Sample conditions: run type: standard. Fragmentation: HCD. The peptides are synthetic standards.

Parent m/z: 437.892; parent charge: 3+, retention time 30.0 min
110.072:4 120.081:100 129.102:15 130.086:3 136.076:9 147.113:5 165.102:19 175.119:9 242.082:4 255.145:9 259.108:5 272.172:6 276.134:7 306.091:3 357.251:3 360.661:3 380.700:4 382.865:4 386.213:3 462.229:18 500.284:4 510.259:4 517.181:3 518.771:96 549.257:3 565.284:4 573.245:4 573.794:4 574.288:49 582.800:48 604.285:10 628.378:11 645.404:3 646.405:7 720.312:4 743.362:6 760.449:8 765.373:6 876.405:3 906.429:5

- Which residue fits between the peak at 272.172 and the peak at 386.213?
  Subtraction gives 114.041, which matches the residue mass of asparagine (N) (114.043).

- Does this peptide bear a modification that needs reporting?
  Modifications to report: none.

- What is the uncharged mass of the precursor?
  That works out to 1310.654 Da: (m/z − 1.00728) × 3.

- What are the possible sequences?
  FQLYRSMNPR - 99%

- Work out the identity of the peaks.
  y1 = 175.119, y2 = 272.172, y3 = 386.213, y5 = 604.285, y6++ = 380.700, y7++ = 462.229, y8++ = 518.771, y9++ = 582.800, b2 = 276.134, y2-NH3 = 255.145, y6-NH3 = 743.362, y7-NH3 = 906.429, y8-NH3++ = 510.259, y9-H2O++ = 573.794, y9-NH3++ = 574.288, b2-NH3 = 259.108, immonium F = 120.081, immonium Y = 136.076